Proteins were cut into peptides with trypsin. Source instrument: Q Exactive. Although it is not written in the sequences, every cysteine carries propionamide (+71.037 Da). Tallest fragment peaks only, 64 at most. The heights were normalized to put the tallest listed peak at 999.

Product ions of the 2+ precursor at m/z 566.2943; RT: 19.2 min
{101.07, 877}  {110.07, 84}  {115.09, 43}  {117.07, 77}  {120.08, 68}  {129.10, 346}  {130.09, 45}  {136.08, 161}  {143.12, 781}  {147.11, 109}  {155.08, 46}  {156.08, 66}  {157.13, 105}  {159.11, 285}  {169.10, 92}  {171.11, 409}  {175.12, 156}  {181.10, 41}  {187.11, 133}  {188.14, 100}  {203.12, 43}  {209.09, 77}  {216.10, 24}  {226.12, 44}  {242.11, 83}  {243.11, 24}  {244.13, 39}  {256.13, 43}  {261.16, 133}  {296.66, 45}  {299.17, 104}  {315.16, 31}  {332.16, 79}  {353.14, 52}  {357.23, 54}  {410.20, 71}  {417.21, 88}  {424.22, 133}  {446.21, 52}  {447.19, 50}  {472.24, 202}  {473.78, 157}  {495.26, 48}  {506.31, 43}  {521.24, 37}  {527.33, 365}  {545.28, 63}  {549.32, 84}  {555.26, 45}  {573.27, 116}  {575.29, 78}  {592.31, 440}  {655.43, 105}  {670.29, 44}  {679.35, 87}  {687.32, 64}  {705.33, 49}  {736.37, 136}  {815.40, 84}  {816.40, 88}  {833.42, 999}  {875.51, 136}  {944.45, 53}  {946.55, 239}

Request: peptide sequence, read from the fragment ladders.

Converting the precursor at m/z 566.2943 (2+) to neutral mass gives 1130.574 Da.

The y ladder begins at 19.018 (water plus a proton) and is read from the C-terminus:
y1 147.11: +128.09 = K
y2 261.16: +114.05 = N
y3 424.22: +163.06 = Y
y4 495.26: +71.04 = A
y5 592.31: +97.05 = P
y6 679.35: +87.04 = S
y7 736.37: +57.02 = G
y8 833.42: +97.05 = P
MH+ exceeds the last y ion by 298.16, corresponding to a gap, not read here

b ions in order from the N-terminus, measured from a proton (1.007):
b2 171.11: +170.10 = a gap (could be A + V, or G + L/I, in either order)
b3 299.17: +128.06 = Q

Combined: (170.10 Da)QPGSPAYNK. These steps give only the mass of each gap.

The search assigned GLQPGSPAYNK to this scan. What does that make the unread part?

- GL: calculated 170.106, observed 170.10
The peptide's calculated mass is 1130.572 Da.

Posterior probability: 99%
Explained peaks:
- 147.11: y1 +K
- 261.16: y2 +N
- 424.22: y3 +Y
- 495.26: y4 +A
- 592.31: y5 +P
- 296.66: y5^2
- 679.35: y6 +S
- 736.37: y7 +G
- 833.42: y8 +P
- 417.21: y8^2
- 171.11: b2 +GL
- 299.17: b3 +Q
- 129.10: y1-H2O
- 130.09: y1-NH3
- 244.13: y2-NH3
- 575.29: y5-NH3
- 815.40: y8-H2O
- 816.40: y8-NH3
- 944.45: y9-NH3
- 472.24: y9-H2O^2
- 143.12: a2
- 155.08: internal PG
- 169.10: internal PA
- 226.12: internal QP
- 242.11: internal PGS
- 256.13: internal SPA
- 332.16: internal PAY
- 410.20: internal PGSPA
- 446.21: internal PAYN
- 573.27: internal PGSPAY
- 101.07: immonium Q
- 136.08: immonium Y